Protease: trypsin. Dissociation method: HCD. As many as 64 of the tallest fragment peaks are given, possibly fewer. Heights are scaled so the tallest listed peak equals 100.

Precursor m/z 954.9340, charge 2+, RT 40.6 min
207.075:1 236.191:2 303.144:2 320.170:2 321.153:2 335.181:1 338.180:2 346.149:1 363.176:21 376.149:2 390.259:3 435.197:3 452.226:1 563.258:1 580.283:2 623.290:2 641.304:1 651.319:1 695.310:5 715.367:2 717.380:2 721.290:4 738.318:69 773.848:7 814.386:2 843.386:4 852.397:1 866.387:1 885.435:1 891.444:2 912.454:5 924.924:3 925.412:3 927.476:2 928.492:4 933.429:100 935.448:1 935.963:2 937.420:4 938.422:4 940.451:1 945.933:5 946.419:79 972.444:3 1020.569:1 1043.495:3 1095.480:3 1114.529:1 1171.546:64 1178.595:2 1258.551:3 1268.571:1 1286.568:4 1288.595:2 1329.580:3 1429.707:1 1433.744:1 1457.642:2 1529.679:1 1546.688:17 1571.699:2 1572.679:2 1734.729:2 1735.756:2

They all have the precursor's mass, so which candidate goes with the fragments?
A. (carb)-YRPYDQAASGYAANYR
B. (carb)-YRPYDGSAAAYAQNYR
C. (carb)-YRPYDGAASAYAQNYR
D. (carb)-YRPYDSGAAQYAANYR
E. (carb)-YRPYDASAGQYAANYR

C, sequence (carb)-YRPYDGAASAYAQNYR.

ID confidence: 99%
Interpreted peaks: p-NH3 2+ 946.419, b5 738.318, y11 1171.546, b2 363.176, y14 1546.688, y14 2+ 773.848, p-H2O 2+ 945.933, y12 1286.568, y15-NH3 2+ 843.386, b5-NH3 721.290, b8 937.420, y3-NH3 435.197, y9 1043.495, b11 1258.551, b10 1095.480, b12 1329.580, y8 972.444, int(PYD) 376.149, y2-NH3 321.153, y2-H2O 320.170, b15 1734.729, b14 1571.699, y2 338.180, y6 814.386, b4 623.290, b13 1457.642, y4 580.283, y12-H2O 1268.571, a2 335.181, b1 207.075, y14-NH3 1529.679, y7 885.435, y5 651.319, y3 452.226, y4-NH3 563.258, b2-NH3 346.149, b7 866.387, y10 1114.529